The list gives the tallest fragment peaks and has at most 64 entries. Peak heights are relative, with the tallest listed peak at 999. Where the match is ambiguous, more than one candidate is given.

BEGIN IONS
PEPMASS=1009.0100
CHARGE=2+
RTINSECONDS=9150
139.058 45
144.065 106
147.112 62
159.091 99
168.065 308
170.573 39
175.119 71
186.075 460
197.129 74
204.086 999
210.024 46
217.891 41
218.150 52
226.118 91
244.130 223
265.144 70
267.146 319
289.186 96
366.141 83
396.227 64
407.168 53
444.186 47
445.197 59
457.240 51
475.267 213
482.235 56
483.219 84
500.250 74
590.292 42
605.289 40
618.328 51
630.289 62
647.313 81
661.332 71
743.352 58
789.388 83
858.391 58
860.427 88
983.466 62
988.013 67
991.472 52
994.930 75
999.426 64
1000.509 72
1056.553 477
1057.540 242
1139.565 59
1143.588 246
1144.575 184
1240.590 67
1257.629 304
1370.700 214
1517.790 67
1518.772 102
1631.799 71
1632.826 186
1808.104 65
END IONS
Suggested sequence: (carb)-VDKNFINSPVAQADWAAK (confidence 0.98)
Mods: carbamylation on the N-terminus
Calculated monoisotopic mass: 2016.0065 Da
Share of listed intensity explained: 39%
Bonds covered: 14 of 17
Organism: Homo sapiens
Neutral mass: 2016.005 Da
Interpreted peaks:
147.112 → y1
218.150 → y2
289.186 → y3
475.267 → y4
590.292 → y5
661.332 → y6
789.388 → y7
860.427 → y8
1056.553 → y10
1143.588 → y11
1257.629 → y12
1370.700 → y13
1517.790 → y14
1631.799 → y15
500.250 → b4
647.313 → b5
1240.590 → y12-NH3
482.235 → b4-H2O
483.219 → b4-NH3
630.289 → b5-NH3
1139.565 → b10-H2O
1000.509 → parent-NH3++
396.227 → int PVAQ
444.186 → int ADWA
159.091 → imm W

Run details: Organism of origin: Homo sapiens. Sample conditions: material: saphenous vein tissue; clinical group: varicose vein; extract: 4 M guanidine hydrochloride extract. Peptides were fragmented with HCD.